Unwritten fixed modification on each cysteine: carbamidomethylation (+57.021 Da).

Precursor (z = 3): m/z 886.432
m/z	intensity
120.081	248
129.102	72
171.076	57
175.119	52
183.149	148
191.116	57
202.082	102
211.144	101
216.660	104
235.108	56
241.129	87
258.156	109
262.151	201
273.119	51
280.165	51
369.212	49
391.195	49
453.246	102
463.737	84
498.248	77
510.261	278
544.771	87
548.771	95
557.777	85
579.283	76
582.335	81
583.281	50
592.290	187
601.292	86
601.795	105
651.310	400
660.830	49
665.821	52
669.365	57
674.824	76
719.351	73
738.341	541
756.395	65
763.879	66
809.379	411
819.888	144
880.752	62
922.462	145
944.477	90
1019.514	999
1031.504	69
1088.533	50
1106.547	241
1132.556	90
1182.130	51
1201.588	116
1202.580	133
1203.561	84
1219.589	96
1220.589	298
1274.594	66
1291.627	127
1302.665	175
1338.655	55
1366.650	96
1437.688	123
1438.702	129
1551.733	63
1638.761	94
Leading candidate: TRPNLSSSTSTSFANSPLASPYESR
Match confidence: very strong, 99%
Could also be: nothing close
PTMs: none
Molecular formula: C112H177N33O42
Calculated monoisotopic mass: 2656.2729 Da
Matched intensity: 83%
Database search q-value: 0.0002
Fragment annotation:
120.081	248	immonium F
129.102	72	none
171.076	57	none
175.119	52	y1
183.149	148	int PL-CO
191.116	57	none
202.082	102	int NS
211.144	101	int PL
216.660	104	none
235.108	56	int SF
241.129	87	b2-NH3
258.156	109	b2
262.151	201	y2
273.119	51	int ANS
280.165	51	none
369.212	49	int SPLA
391.195	49	y3
453.246	102	none
463.737	84	b9-H2O++
498.248	77	none
510.261	278	y9++
544.771	87	y10-H2O++
548.771	95	none
557.777	85	b11-H2O++
579.283	76	none
582.335	81	b5
583.281	50	none
592.290	187	none
601.292	86	b12-H2O++
601.795	105	b12-H2O++ isotope
651.310	400	y5
660.830	49	none
665.821	52	none
669.365	57	b6
674.824	76	b13-H2O++
719.351	73	b14++
738.341	541	y6
756.395	65	b7
763.879	66	none
809.379	411	y7
819.888	144	b16++
880.752	62	precursor-NH3+++
922.462	145	y8
944.477	90	b9
1019.514	999	y9
1031.504	69	b10
1088.533	50	y10-H2O
1106.547	241	y10
1132.556	90	b11
1182.130	51	none
1201.588	116	b12-H2O
1202.580	133	none
1203.561	84	y11-NH3
1219.589	96	b12
1220.589	298	y11
1274.594	66	y12-NH3
1291.627	127	y12
1302.665	175	none
1338.655	55	a13
1366.650	96	b13
1437.688	123	b14
1438.702	129	y13
1551.733	63	b15
1638.761	94	b16

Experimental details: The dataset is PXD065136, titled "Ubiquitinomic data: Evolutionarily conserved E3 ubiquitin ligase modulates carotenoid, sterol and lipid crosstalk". Taxonomy: Phaffia rhodozyma. Experimental condition: strain: CBS 6938; genotype: wild type; material: cells; time: 12 h culture; extract: K-ε-GG ubiquitin remnant peptide enrichment. The peptides result from digestion with trypsin. Instrument = Q Exactive HF-X; fragmentation = HCD.